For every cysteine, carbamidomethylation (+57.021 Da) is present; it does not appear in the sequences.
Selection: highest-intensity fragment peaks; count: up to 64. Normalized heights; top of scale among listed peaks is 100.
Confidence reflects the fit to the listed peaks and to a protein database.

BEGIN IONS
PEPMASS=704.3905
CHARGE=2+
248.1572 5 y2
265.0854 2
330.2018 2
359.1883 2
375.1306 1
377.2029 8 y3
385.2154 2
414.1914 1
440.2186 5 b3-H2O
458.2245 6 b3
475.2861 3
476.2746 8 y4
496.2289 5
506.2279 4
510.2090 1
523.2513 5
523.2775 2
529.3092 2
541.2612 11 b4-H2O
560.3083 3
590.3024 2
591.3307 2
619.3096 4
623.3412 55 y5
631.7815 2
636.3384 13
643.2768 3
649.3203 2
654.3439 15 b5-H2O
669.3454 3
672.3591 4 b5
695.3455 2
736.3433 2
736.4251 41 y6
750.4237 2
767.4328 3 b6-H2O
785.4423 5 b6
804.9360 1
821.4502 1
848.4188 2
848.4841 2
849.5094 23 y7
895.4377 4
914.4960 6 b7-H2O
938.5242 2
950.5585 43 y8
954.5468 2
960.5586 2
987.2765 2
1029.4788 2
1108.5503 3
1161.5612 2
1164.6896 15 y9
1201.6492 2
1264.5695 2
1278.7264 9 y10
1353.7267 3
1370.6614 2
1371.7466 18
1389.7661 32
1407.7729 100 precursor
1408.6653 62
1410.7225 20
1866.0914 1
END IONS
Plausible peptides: {"ENK(hib)TIIFVETK": 0.90}
PTMs: hydroxyisobutyrylation on K3
Chemical formula: C64H106N14O21
Mass error: +0.5 ppm
Matched intensity: 60%
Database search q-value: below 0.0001
From protein: Probable ATP-dependent RNA helicase DDX17 (Ddx17, Q501J6)
Taxon: Mus musculus
Observed mass: 1406.766 Da
Stretches of unproven order: T10-K11

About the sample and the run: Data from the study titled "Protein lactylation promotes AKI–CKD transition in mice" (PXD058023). The sample material stems from Mus musculus. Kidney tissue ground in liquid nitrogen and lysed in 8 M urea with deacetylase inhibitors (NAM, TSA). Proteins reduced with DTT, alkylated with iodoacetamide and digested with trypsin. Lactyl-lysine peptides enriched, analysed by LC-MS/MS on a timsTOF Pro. Digestion enzyme: trypsin. Measurements were performed with timsTOF Pro as the instrument. Processing: isotope clusters collapsed and converted to charge 1; other peaks left as measured.